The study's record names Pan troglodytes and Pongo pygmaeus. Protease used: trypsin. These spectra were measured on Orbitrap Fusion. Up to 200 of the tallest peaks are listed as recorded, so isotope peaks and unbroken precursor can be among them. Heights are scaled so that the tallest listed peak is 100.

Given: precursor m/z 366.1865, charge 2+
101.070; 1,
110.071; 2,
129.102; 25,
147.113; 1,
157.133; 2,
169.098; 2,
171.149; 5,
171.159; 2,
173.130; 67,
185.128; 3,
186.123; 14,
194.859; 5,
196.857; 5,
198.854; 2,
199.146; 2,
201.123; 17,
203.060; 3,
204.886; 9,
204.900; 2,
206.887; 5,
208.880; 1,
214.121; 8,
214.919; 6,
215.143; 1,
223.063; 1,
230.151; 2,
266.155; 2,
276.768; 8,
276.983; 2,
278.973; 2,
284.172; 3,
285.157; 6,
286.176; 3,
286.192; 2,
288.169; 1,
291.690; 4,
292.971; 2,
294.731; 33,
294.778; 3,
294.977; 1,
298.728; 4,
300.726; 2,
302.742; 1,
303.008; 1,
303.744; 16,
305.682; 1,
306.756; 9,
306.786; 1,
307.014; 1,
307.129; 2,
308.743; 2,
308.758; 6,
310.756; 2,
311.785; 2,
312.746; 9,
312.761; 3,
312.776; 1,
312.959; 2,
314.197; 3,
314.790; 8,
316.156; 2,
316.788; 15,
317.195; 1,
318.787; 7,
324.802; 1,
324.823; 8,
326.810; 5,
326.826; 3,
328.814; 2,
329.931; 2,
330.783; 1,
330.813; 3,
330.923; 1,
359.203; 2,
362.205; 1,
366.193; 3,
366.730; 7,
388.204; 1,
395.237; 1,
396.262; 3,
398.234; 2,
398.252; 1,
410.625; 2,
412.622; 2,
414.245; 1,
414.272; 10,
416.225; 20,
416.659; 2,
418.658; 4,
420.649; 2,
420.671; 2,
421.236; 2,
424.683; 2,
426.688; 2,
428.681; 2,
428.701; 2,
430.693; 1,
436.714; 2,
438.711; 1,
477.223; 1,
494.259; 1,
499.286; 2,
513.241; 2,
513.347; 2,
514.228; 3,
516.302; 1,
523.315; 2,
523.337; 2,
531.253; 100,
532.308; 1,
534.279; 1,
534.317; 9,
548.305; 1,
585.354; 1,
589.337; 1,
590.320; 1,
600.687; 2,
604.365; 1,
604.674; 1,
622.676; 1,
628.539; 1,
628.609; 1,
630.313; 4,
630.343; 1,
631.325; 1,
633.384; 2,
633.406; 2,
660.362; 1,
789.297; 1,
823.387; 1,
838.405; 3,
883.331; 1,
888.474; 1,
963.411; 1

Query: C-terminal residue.
Residue: arginine (R).

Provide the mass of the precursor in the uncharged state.
Multiplying (m/z − 1.00728) by 2 gives a neutral mass of 730.358 Da.

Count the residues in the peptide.
7 amino acid residues.

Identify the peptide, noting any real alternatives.
TVDGPSR, highly likely, 90%

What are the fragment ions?
359.203 is y3+, 416.225 is y4+, 531.253 is y5+, 201.123 is b2+, 513.241 is y5-H2O+, 514.228 is y5-NH3+, 173.130 is a2+

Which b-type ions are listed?
b2.

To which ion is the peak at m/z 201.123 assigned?
m/z 201.123 is due to b2+, that is, the first 2 residues (TV), charge 1+.

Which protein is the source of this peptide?
Glyceraldehyde-3-phosphate dehydrogenase (GAPDHS, H2QG30, Pan troglodytes), residues 259 to 265 (shared; other genes: 1).

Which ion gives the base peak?
m/z: 531.253 | Ion: y5+ | Description: the last 5 residues (DGPSR), charge 1+